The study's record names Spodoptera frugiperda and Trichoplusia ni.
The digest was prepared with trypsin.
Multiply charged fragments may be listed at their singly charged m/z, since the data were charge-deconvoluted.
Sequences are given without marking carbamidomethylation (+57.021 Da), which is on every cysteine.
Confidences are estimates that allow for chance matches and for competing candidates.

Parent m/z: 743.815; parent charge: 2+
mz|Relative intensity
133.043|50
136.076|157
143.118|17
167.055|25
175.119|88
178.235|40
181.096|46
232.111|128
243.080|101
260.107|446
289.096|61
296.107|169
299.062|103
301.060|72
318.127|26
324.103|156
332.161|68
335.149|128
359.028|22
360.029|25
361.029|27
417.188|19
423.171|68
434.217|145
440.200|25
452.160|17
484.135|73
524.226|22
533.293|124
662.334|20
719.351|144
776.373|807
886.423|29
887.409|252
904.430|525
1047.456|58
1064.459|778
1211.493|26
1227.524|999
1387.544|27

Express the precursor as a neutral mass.
From (m/z − 1.00728) × 2 we get 1485.615 Da.

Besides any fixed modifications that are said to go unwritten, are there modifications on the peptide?
The answer is no.

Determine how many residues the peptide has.
12 residues.

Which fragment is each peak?
133.043 -> Imm-C(cam), 136.076 -> Imm-Y, 175.119 -> y1+, 232.111 -> a2+, 260.107 -> b2+, 289.096 -> int. CQ, 296.107 -> int. CY-CO, 318.127 -> y2-NH3+, 324.103 -> int. CY, 335.149 -> y2+, 417.188 -> y3-NH3+, 423.171 -> b3+, 434.217 -> y3+, 452.160 -> int. YCQ, 484.135 -> int. CYC, 524.226 -> y9-NH3++, 533.293 -> y4+, 662.334 -> y5+, 719.351 -> y6+, 776.373 -> y7+, 886.423 -> y8-H2O+, 887.409 -> y8-NH3+, 904.430 -> y8+, 1064.459 -> y9+, 1227.524 -> y10+, 1387.544 -> y11+

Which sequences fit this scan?
VCYCQGGEVVCR
Conf.: very strong, 99%
Also possible: -

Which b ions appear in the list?
b2 and b3.